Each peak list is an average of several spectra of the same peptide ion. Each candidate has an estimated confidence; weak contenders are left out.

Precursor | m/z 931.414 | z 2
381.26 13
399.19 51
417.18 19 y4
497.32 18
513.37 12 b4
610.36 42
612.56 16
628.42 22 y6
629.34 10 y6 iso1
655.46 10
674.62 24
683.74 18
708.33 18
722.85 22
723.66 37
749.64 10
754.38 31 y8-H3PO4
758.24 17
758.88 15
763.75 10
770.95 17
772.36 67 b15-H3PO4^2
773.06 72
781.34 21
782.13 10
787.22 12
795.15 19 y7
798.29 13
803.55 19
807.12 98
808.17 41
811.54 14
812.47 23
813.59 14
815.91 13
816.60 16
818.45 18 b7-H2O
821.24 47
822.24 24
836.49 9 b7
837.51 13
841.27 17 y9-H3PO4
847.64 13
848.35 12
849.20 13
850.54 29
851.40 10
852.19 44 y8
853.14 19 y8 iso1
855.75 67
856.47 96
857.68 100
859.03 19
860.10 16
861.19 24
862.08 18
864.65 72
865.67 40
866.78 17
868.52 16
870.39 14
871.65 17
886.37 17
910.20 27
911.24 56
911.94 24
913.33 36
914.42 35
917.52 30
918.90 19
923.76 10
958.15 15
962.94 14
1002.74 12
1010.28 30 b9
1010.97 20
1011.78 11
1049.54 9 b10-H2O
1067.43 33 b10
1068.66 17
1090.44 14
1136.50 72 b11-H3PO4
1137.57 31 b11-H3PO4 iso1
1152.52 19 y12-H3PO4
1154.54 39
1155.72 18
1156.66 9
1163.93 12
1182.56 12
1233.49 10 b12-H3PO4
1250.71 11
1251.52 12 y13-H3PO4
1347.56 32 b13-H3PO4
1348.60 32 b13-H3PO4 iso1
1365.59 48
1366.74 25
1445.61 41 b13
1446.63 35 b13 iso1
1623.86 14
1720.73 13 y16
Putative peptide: [+28.0313]-LIEEVSHSSGS[+79.9663]PNPVSD (0.85); alternatively [+28.0313]-LIEEVSHSSGSPNPVS[+79.9663]D (0.10)
The doubt is over which residue is modified.
Modified residues: dimethylation on the N-terminus and phosphorylation on S11 | Elemental formula: C75H121N20O33P | Theoretical neutral mass: 1860.8143 Da | Protein: Probable inactive receptor kinase At3g02880 (At3g02880, Q9M8T0) | Position in protein: 611-627 | Protein's organism: Arabidopsis thaliana | Residues whose order the peaks leave open: I2-E4, V5-H7, P12-N13, P14-D17

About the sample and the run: The sample derives from Arabidopsis thaliana. The technique used to fragment the peptides was CID. MS2 resolution: low (0.5 m/z tolerance).